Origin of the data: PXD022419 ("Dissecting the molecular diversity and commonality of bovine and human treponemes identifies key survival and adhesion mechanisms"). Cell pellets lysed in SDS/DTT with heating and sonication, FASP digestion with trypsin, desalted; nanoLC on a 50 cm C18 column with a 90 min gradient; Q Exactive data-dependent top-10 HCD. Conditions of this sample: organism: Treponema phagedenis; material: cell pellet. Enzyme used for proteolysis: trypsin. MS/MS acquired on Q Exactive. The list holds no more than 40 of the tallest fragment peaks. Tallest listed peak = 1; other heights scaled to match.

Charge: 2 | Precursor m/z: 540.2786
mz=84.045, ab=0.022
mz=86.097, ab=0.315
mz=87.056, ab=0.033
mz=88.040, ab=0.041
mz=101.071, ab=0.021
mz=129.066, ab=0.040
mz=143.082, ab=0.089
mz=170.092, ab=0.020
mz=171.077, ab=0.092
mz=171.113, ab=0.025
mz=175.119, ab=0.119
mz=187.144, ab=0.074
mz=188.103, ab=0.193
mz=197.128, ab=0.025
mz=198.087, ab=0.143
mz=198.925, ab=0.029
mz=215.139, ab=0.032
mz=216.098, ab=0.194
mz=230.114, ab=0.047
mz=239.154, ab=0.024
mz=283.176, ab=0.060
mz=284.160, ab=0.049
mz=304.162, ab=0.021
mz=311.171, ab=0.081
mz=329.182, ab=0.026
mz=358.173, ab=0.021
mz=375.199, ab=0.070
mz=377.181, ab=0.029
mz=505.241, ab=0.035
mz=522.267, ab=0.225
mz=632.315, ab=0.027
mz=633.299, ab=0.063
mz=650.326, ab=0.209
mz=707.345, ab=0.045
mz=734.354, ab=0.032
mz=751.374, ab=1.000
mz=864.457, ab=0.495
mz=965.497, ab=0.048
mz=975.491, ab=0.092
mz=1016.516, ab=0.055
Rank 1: NTITQFAER
Match confidence: 0.99
PTMs: none
Precursor mass error: +1.8 ppm
Explained intensity: 84%
Backbone bonds with an ion: 8 of 8
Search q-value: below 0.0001
Measured neutral mass: 1078.543 Da
Order not shown by the fragments: none
Fragment ions: 84.045 (imm. E-H2O); 86.097 (imm. L/I); 87.056 (a1); 101.071 (imm. Q); 175.119 (y1); 187.144 (TI-CO internal); 188.103 (a2); 197.128 (TI-H2O internal); 198.087 (b2-H2O); 215.139 (TI internal); 216.098 (b2); 230.114 (TQ internal); 304.162 (y2); 311.171 (b3-H2O); 329.182 (b3); 358.173 (y3-NH3); 375.199 (y3); 377.181 (TQF internal); 505.241 (y4-NH3); 522.267 (y4); 632.315 (y5-H2O); 633.299 (y5-NH3); 650.326 (y5); 734.354 (y6-NH3); 751.374 (y6); 864.457 (y7); 965.497 (y8)